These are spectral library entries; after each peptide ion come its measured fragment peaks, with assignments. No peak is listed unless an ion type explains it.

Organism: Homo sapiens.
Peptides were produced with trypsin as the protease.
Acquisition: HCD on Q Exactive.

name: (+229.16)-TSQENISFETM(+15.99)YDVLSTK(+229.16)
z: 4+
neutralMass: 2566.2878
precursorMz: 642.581
ions:
  120.081: 16  # F immonium
  136.076: 8  # Y immonium
  207.113: 15  # internal SF-CO
  230.170: 52  # whole tag
  235.107: 9  # internal SF
  277.118: 6  # internal FE
  331.217: 16  # b1+
  364.150: 5  # internal SFE
  376.276: 72  # y1+
  400.239: 7  # b2-H2O+
  418.250: 23  # b2+
  477.323: 47  # y2+
  518.313: 11  # a3+
  528.298: 6  # b3-H2O+
  546.309: 42  # b3+
  564.356: 100  # y3+
  647.358: 12  # a4+
  658.324: 6  # b4-NH3+
  675.351: 50  # b4+
  677.439: 30  # y4+
  761.401: 11  # a5+
  772.369: 5  # b5-NH3+
  776.507: 19  # y5+
  789.394: 70  # b5+
  891.533: 5  # y6+
  902.481: 11  # b6+
  971.501: 7  # b7-H2O+
  989.513: 10  # b7+
  1054.598: 7  # y7+
  1265.614: 9  # b9+
Certainty: 99%

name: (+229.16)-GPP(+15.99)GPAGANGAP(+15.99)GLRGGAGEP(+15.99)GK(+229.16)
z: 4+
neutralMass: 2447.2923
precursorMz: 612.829
ions:
  171.076: 4  # internal P(+15.99)G
  172.072: 5  # internal NG
  226.118: 4  # internal GPA
  230.170: 21  # whole tag
  243.108: 6  # internal GAN
  273.676: 21  # y3++
  287.191: 10  # b1+
  376.276: 13  # y1+
  384.244: 7  # b2+
  433.297: 13  # y2+
  440.261: 3  # internal P(+15.99)GLR
  497.292: 3  # b3+
  526.319: 6  # a4+
  546.345: 32  # y3+
  554.313: 100  # b4+
  622.348: 2  # y11++
  669.868: 5  # y12-H2O++
  670.364: 11  # y12-NH3++
  678.875: 69  # y12++
  694.409: 11  # a6+
  714.390: 7  # y13++
  722.404: 16  # b6+
  732.408: 4  # y5+
  742.904: 23  # y14++
  779.425: 22  # b7+
  791.415: 3  # y15-NH3++
  799.924: 20  # y15++
  822.466: 4  # a8+
  826.925: 3  # y16-NH3++
  835.443: 4  # y16++
  850.461: 7  # b8+
  855.441: 9  # y17-NH3++
  863.953: 9  # y17++
  890.961: 4  # y18-NH3++
  899.465: 4  # y18++
  917.490: 5  # y8+
Certainty: 90%

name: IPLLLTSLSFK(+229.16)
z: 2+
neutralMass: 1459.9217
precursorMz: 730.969
ions:
  120.081: 10  # F immonium
  173.129: 2  # internal SL-CO
  183.113: 2  # internal SL-H2O
  183.150: 46  # a2+
  197.129: 2  # internal LT-H2O
  199.181: 6  # internal LL-CO
  201.124: 2  # internal SL
  211.145: 100  # b2+
  215.139: 2  # internal LT
  227.176: 8  # internal LL
  230.171: 34  # whole tag
  296.234: 2  # a3+
  306.218: 8  # b3-H2O+
  324.229: 82  # b3+
  376.276: 51  # y1+
  409.318: 20  # a4+
  437.313: 28  # b4+
  522.403: 2  # a5+
  523.344: 19  # y2+
  550.396: 2  # b5+
  592.362: 2  # y3-H2O+
  610.377: 58  # y3+
  723.461: 21  # y4+
  810.494: 40  # y5+
  893.529: 5  # y6-H2O+
  911.541: 49  # y6+
  1006.614: 2  # y7-H2O+
  1024.626: 31  # y7+
  1137.713: 16  # y8+
  1250.789: 2  # y9+
Certainty: 99%

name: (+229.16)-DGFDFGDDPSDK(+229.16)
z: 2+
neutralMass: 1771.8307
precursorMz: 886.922
ions:
  120.081: 7  # F immonium
  230.170: 87  # whole tag
  345.197: 27  # b1+
  376.275: 72  # y1+
  402.219: 13  # b2+
  491.303: 5  # y2+
  521.294: 5  # a3+
  549.287: 7  # b3+
  578.333: 5  # y3+
  664.314: 62  # b4+
  675.386: 100  # y4+
  790.412: 11  # y5+
  811.383: 6  # b5+
  983.427: 18  # b7+
  1098.455: 56  # b8+
  1109.521: 4  # y8+
Certainty: 99%